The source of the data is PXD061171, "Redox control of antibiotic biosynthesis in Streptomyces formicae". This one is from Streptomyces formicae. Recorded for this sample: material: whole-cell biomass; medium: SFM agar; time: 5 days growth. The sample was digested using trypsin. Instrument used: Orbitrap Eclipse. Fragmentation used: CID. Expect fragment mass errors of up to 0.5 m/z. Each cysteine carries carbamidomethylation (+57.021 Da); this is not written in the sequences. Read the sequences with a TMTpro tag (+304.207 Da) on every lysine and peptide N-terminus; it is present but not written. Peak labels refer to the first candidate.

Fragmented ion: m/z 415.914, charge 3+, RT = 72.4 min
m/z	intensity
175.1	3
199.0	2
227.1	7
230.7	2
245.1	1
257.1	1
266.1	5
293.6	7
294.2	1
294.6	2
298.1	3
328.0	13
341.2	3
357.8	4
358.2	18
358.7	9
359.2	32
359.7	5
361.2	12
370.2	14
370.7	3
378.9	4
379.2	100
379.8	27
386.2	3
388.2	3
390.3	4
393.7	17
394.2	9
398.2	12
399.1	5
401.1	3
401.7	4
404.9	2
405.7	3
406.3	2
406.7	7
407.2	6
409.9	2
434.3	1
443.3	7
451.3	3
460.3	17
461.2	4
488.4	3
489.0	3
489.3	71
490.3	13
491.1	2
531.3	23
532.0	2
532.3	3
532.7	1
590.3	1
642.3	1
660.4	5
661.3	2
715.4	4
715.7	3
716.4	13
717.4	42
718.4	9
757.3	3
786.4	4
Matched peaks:
y1 175.1
y2 361.2
y3 460.3
y3^2 230.7
y4 531.3
y4^2 266.1
y5 660.4
y6^2 379.2
b2 489.3
b4 715.4
b4^2 358.2
b5 786.4
b5^2 393.7
y6-H2O^2 370.2
a1 390.3
b2 13C 490.3
y5 13C 661.3
Peptide: LAPEAVWR, probability 99%
PTMs: only the fixed ones
Molecular formula: C52[13C]7H93N13[15N]2O14
Calculated monoisotopic mass: 1244.7202 Da
Bond coverage: 6 of 7
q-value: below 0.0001
Order not shown by the fragments: L1-A2